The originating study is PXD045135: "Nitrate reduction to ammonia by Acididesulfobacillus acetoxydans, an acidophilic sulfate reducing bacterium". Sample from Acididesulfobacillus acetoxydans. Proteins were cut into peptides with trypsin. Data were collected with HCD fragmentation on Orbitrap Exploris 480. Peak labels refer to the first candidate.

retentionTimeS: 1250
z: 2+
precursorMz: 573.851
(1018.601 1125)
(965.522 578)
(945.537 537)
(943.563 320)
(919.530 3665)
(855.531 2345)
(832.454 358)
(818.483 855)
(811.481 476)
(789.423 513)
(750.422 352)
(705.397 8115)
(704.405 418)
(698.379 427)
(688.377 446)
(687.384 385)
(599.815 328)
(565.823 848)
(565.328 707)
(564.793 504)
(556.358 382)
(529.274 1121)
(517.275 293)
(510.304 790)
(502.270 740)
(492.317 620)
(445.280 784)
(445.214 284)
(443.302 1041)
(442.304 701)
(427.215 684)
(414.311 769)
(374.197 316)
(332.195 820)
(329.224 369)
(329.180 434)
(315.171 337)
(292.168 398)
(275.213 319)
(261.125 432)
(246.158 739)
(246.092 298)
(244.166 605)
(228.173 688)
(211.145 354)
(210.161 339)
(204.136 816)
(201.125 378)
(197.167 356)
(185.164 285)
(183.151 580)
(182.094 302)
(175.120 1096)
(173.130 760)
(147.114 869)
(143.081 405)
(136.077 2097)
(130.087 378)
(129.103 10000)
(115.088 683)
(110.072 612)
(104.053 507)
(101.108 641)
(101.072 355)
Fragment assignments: {"147.114": "y(1)", "204.136": "y(2)", "332.195": "y(3)", "445.280": "y(4)", "705.397": "y(6)", "818.483": "y(7)", "919.530": "y(8)", "1018.601": "y(9)", "228.173": "b(2)", "329.224": "b(3)", "442.304": "b(4)", "943.563": "b(8)", "129.103": "y(1)-H2O", "130.087": "y(1)-NH3", "315.171": "y(3)-NH3", "688.377": "y(6)-NH3", "210.161": "b(2)-H2O", "211.145": "b(2)-NH3", "101.108": "a(1)", "414.311": "a(4)", "173.130": "internal VT-CO", "201.125": "internal VT", "261.125": "internal PY", "502.270": "internal PYLQ", "101.072": "Q immonium", "136.077": "Y immonium"}
Possible peptides:
  KVTIPYLQGK [firm]
Mods: none
Molecular formula: C54H91N13O14
Monoisotopic mass: 1145.6808 Da
Explained intensity: 63%
From protein: 3-methyl-2-oxobutanoate hydroxymethyltransferase (DEACI_0739, A0A8S0W6R3)
Residues whose order the peaks leave open: P5-Y6